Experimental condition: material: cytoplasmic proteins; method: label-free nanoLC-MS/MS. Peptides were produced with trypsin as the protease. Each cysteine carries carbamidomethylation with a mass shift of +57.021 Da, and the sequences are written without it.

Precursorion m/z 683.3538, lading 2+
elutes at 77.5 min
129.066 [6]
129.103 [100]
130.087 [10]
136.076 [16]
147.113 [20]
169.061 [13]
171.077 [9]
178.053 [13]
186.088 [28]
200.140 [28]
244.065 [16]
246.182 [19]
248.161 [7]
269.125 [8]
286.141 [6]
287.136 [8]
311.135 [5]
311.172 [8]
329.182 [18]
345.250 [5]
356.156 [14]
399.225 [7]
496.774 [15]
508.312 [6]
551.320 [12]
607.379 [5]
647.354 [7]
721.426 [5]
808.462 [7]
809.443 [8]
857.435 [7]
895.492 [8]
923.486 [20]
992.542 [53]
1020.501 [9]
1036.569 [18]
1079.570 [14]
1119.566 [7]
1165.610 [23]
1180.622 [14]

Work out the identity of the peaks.
147.113 is y1 +K, 248.161 is y2 +T, 551.320 is y5 +GFV, 721.426 is y7 +AV, 808.462 is y8 +S, 895.492 is y9 +S, 992.542 is y10 +P, 496.774 is y10 2+, 1079.570 is y11 +S, 1180.622 is y12 +T, 186.088 is b2 +GQ, 287.136 is b3 +T, 129.103 is y1-H2O, 130.087 is y1-NH3, 169.061 is b2-NH3, 269.125 is b3-H2O, 356.156 is b4-H2O, 286.141 is int. TSP

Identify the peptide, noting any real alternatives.
GQTSPSSAVGFVTK 99%
Further peaks fit a co-eluting peptide: AKELNSDVYVVK, 2+, precursor 682.88. Ions: 200.140 is b2, 246.182 is y2, 329.182 is b3, 345.250 is y3, 508.312 is y4, 607.379 is y5, 809.443 is y7, 857.435 is b8, 923.486 is y8, 1020.501 is b9, 1036.569 is y9, 1119.566 is b10, 1165.610 is y10